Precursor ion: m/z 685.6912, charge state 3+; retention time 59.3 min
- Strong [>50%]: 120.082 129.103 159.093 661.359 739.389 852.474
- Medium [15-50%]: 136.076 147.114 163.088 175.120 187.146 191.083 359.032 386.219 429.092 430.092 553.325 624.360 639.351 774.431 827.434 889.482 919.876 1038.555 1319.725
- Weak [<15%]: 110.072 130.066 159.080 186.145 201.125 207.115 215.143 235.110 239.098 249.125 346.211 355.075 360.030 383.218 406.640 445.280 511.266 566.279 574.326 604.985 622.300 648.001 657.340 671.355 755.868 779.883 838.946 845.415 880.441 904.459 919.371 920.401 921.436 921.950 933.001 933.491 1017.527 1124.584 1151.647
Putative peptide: [+43.0058]-FSTGGDKPAIWLDAGIHAR
Match confidence: 99%
Runners-up: nothing close
Modifications: carbamylation on the N-terminus | Elemental formula: C92H139N27O27 | Error: +8.9 ppm | Backbone bonds with an ion: 12 of 18 | Source protein: Carboxypeptidase A2 (CPA2, P48052) | Position in protein: 163-181 | Precursor neutral mass: 2054.052 Da | Order taken from the database: G4-K7, P8-A9, G15-I16, H17-A18
Labelled peaks: 110.07 [immonium H] | 120.08 [immonium F] | 159.09 [immonium W] | 163.09 [a1+] | 175.12 [y1+] | 191.08 [b1+] | 383.22 [y3+] | 511.27 [y9-NH3++] | 553.33 [y5+] | 624.36 [y6+] | 739.39 [y7+] | 838.95 [y16++] | 852.47 [y8+] | 889.48 [y17++] | 933.00 [y18++] | 1038.56 [y9+] | 1151.65 [y10+] | 1319.73 [y12+]

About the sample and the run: This sample is of Homo sapiens origin. Cleavage enzyme: trypsin. Precursor fragmentation: HCD.